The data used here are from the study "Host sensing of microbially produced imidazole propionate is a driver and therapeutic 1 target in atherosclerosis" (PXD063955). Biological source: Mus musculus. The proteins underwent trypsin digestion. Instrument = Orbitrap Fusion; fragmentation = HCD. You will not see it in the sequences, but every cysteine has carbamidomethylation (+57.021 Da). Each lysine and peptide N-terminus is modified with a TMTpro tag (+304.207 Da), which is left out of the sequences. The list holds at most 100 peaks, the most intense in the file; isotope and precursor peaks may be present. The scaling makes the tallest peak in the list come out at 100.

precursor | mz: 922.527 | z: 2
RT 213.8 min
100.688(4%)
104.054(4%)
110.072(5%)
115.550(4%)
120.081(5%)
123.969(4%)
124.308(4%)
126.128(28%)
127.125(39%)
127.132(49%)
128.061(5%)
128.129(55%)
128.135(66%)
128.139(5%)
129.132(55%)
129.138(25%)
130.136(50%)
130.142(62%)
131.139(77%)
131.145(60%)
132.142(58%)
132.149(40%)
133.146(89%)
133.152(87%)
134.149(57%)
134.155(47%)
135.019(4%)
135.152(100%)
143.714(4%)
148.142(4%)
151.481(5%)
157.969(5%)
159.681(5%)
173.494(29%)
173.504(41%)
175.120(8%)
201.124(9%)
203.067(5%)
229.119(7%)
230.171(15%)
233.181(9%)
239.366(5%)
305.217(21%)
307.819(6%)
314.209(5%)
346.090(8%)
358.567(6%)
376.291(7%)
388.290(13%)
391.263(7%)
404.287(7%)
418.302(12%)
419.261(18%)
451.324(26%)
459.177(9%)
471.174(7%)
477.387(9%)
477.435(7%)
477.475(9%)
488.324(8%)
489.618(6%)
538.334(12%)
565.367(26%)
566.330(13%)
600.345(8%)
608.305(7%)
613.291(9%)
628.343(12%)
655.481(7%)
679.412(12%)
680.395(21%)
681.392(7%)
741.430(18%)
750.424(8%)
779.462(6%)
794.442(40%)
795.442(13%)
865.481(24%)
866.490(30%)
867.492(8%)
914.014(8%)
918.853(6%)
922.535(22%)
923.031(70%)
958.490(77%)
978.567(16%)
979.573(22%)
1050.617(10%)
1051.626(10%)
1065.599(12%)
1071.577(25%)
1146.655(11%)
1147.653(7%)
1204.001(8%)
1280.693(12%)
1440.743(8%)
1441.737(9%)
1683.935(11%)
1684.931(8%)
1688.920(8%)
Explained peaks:
| m/z | ion |
|---|---|
| 451.324 | y1 |
| 680.395 | y3 |
| 866.490 | y5 |
| 565.367 | b2 |
| 978.567 | b6 |
| 1146.655 | b8-H2O |
| 914.014 | precursor-NH3++ |
| 922.535 | precursor++ |
| 120.081 | F immonium |
| 305.217 | cleaved tag |
| 126.128 | reporter |
| 127.125 | reporter |
| 127.132 | reporter |
| 128.129 | reporter |
| 128.135 | reporter |
| 128.139 | reporter |
| 129.132 | reporter |
| 129.138 | reporter |
| 130.136 | reporter |
| 130.142 | reporter |
| 131.139 | reporter |
| 131.145 | reporter |
| 132.142 | reporter |
| 132.149 | reporter |
| 133.146 | reporter |
| 133.152 | reporter |
| 134.149 | reporter |
| 134.155 | reporter |
| 135.152 | reporter |
| 867.492 | y5 iso1 |
| 1147.653 | b8-H2O iso1 |
Proposed peptide: FLVGQEVSDNK
Conf.: 80%
Alternatives: FLVGQESVDNK (10%)
Observed mass: 1843.039 Da